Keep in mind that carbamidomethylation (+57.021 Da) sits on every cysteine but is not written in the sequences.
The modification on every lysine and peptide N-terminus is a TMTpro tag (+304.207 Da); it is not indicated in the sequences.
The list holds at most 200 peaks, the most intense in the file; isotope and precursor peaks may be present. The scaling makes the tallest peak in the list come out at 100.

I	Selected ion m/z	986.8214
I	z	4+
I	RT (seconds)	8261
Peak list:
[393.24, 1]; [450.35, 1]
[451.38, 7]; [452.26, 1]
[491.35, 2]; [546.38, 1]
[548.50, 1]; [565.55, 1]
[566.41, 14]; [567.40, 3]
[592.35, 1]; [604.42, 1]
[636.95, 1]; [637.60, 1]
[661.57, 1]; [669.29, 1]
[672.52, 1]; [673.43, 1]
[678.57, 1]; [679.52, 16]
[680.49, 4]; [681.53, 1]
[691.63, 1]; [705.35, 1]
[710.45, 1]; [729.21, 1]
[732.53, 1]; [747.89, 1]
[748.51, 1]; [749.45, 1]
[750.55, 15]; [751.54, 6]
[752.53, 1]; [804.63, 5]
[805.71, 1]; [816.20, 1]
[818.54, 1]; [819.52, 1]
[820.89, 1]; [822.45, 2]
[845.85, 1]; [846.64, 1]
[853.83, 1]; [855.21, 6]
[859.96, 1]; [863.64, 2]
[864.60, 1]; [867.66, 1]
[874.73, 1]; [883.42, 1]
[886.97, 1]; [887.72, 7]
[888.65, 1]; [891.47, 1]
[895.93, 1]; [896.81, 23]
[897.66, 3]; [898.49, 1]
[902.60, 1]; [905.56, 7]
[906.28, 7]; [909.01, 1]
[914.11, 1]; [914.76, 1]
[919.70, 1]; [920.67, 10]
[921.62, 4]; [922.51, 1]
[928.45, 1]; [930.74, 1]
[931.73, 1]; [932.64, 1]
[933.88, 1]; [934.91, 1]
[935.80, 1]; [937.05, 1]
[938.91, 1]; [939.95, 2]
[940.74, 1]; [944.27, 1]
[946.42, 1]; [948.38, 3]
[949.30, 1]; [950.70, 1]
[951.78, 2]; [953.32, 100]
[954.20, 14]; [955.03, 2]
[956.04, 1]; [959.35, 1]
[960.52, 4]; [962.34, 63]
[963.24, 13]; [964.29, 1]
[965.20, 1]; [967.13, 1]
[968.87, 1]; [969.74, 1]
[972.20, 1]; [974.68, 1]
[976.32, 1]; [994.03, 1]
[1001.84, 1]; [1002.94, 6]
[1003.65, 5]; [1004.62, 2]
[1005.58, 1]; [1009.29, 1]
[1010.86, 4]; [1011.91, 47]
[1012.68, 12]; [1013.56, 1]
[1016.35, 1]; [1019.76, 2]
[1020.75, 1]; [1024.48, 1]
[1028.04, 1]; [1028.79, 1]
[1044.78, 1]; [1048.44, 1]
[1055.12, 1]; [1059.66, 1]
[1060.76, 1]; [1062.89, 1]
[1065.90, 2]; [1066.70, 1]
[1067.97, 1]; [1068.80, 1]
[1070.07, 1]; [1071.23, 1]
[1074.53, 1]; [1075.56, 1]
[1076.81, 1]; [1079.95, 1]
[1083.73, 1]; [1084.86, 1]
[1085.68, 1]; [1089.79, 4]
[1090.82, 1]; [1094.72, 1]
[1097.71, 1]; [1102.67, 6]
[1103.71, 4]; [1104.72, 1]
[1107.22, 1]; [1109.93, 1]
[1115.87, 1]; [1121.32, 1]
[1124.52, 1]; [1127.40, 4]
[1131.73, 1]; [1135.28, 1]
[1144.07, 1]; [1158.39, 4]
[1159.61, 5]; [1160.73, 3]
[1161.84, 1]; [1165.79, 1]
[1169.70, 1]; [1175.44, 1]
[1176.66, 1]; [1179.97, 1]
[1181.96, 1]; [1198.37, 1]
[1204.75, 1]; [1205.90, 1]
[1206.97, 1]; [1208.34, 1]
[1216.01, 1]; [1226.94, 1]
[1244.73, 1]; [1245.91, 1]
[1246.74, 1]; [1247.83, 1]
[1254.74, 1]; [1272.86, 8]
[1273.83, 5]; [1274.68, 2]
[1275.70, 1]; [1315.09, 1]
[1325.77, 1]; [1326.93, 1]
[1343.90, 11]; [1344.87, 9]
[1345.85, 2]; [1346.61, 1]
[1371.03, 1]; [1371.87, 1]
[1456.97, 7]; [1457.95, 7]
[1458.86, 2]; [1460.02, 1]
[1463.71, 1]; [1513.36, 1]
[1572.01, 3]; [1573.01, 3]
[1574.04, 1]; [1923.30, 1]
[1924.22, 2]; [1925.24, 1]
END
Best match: EKQEEELLTTLPPPTPSQINAVGIAIDK
P(correct): 99%
Modified residues: only the fixed ones; Formula: C158[13C]21H298N36[15N]6O55; Mass error: +5.7 ppm; Bonds covered: 12 of 27; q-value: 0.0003; From protein: Terminal uridylyltransferase 7 (TUT7, Q5VYS8); Protein positions: 274-301; Neutral mass: 3943.256 Da; Stretches of unproven order: E1-L8, T10-L11, P13-T15, P16-A21
Identified fragments:
y1: 451.38
y1+i: 452.26
y2: 566.41
y2+i: 567.40
y3: 679.52
y3+i: 680.49
y4: 750.55
y4+i: 751.54
b8^2: 804.63
b9^2: 855.21
y5: 863.64
y5+i: 864.60
b10-H2O^2: 896.81
y6: 920.67
y6+i: 921.62
b11-H2O^2: 953.32
b11^2: 962.34
b12^2: 1010.86
y17^2: 1011.91
y7: 1019.76
y7+i: 1020.75
b15^2: 1158.39

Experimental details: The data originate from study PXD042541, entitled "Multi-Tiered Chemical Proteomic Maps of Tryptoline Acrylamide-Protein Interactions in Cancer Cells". In terms of species, the sample is from Homo sapiens. The study maps protein targets of stereochemically defined, alkyne-tagged tryptoline acrylamide electrophiles (stereoprobes) in human cancer cells. It combines protein-directed and cysteine-directed activity-based protein profiling of compound-treated cells. Each run appears to combine several compound treatments in one multiplexed sample. Cleaved with trypsin. Tandem mass spectra were obtained by CID. The fragment scans are low resolution (about ±0.5 m/z).